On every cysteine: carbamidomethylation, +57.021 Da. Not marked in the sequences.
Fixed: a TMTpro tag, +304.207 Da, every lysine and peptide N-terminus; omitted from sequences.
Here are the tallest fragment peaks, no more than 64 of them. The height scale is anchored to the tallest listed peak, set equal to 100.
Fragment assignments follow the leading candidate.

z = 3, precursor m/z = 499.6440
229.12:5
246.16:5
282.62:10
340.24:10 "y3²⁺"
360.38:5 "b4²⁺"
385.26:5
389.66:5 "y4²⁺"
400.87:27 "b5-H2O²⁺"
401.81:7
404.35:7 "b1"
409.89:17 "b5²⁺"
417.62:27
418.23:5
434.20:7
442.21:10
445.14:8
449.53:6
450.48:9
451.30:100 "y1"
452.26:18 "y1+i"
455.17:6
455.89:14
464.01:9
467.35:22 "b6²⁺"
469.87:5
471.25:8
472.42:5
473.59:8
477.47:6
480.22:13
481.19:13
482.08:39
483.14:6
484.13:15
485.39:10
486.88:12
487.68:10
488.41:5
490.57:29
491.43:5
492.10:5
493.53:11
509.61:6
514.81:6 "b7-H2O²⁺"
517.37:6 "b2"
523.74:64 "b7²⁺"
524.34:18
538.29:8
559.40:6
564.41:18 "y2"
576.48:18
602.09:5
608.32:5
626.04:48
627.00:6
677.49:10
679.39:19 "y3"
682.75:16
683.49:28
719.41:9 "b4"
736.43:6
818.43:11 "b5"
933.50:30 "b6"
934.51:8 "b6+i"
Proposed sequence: VIN(deam)SVDIK - high
Modifications: deamidation on N3
Chemical formula: C55[13C]14H119N11[15N]4O20
Monoisotopic mass: 1495.9107 Da
Error: -0.3 ppm
Intensity explained: 42%
Cleavages seen: 6 of 7
Taxon: Homo sapiens
Precursor neutral mass: 1495.910 Da
Order not fixed by the main ion series: N3-S4

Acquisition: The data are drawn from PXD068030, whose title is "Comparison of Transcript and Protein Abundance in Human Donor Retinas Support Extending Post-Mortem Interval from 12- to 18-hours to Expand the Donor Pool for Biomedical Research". Sample source (organism): Homo sapiens. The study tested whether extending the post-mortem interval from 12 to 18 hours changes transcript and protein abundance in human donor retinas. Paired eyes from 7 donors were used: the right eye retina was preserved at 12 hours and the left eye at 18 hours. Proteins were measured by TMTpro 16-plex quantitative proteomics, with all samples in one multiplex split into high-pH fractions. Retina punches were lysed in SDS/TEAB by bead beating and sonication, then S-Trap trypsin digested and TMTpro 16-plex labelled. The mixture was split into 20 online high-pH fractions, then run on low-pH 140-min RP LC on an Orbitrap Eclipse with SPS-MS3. Sample details: material: retina (macular punch inferior to fovea); mixed in multiplex: post-mortem interval 12 h and 18 h, 7 donors; fraction: high pH fraction 25% acetonitrile. The proteins were cleaved with trypsin. Instrument: Orbitrap Eclipse (fragmentation by CID). Fragment tolerance: 0.5 m/z.